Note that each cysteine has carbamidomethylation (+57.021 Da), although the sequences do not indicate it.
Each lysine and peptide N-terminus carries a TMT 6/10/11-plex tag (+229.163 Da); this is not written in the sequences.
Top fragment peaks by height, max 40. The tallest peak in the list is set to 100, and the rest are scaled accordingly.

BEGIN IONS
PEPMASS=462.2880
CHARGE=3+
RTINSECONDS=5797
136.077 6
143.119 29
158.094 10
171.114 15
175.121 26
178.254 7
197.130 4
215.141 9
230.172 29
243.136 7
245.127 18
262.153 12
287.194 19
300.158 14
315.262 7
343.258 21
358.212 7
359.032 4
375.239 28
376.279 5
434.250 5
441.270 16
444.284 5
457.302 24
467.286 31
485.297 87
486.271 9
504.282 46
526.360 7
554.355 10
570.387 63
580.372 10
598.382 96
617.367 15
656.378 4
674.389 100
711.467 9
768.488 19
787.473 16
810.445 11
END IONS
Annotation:
  175.121 y1 +R
  262.153 y2 +S
  375.239 y3 +L
  504.282 y4 +E
  617.367 y5 +I
  674.389 y6 +G
  787.473 y7 +I
  287.194 b1 +G
  485.297 b3 +PT
  598.382 b4 +L
  711.467 b5 +I
  768.488 b6 +G
  158.094 y1-NH3
  245.127 y2-NH3
  358.212 y3-NH3
  486.271 y4-H2O
  656.378 y6-H2O
  467.286 b3-H2O
  580.372 b4-H2O
  457.302 a3
  570.387 a4
  143.119 int IG-CO
  171.114 int IG
  197.130 int TL-H2O
  215.141 int TL
  243.136 int IE
  300.158 int GIE
  230.172 cleaved tag
ID: GPTLIGIELSR
Estimated confidence: very strong
Modified residues: only the fixed ones
Monoisotopic mass: 1383.8289 Da
Precursor mass error: +9.6 ppm
Share of listed intensity explained: 88%
Source protein: L-threonine dehydratase (ilvA, B8FYH6)
Residues: 373-383
Neutral mass: 1383.842 Da

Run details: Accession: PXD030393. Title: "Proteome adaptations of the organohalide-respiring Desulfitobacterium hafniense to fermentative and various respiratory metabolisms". Sample origin: Desulfitobacterium hafniense DCB-2. Recorded for this sample: strain: DCB-2; material: cells; extract: OFF-Gel peptide fraction; fraction: 07. The proteins underwent trypsin digestion. Fragment spectra were generated by HCD and measured on Orbitrap Fusion Lumos.